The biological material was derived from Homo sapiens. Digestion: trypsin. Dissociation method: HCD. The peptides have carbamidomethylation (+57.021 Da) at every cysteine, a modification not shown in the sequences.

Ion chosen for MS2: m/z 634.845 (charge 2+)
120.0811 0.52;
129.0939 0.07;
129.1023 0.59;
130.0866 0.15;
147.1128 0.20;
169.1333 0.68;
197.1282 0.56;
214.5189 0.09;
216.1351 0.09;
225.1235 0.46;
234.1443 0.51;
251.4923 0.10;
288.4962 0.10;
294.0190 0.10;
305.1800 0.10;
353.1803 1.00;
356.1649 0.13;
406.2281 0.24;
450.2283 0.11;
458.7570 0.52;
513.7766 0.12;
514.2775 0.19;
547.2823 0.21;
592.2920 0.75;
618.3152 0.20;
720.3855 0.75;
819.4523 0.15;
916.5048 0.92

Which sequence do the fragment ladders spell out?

The precursor ion (m/z 634.845, charge 2+) has a neutral mass of 1267.675 Da.

The y ions, taken from the C-terminus, build up from water plus a proton (19.018):
y1 147.1128: +128.0950 = K
y2 234.1443: +87.0315 = S
y3 305.1800: +71.0357 = A
y4 406.2281: +101.0481 = T
y? 592.2920: +186.0639 = a gap that may be W, or A + D, or E + G (this step gives no order)
y? 720.3855: +128.0935 = K
y? 819.4523: +99.0668 = V
y? 916.5048: +97.0525 = P
Last y ion to whole peptide (MH+): 352.18 = a gap of unknown composition

Take a proton (1.007) as the start and read the b series from the N-terminus:
b? 225.1235: +224.1162 = a gap of unknown composition
b? 353.1803: +128.0568 = Q
b? 450.2283: +97.0480 = P

Result: [gap 224.1162]QPVK[gap 186.0639]TASK, incomplete where a mass is shown.

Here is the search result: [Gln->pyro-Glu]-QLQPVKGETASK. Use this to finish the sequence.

Gap 224.1162 -> [Gln->pyro-Glu]-QL (224.116)
Gap 186.0639 -> GE (186.064)
Peptide mass: 1267.677 Da (calculated).

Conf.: 0.99
Assigned peaks:
- 129.1023: y1-18
- 130.0866: y1-17
- 147.1128: y1
- 197.1282: a2
- 216.1351: y2-18
- 225.1235: b2
- 234.1443: y2
- 305.1800: y3
- 353.1803: b3
- 406.2281: y4
- 450.2283: b4
- 458.7570: y9(2+)
- 513.7766: y10-18(2+)
- 514.2775: y10-17(2+)
- 592.2920: y6
- 720.3855: y7
- 819.4523: y8
- 916.5048: y9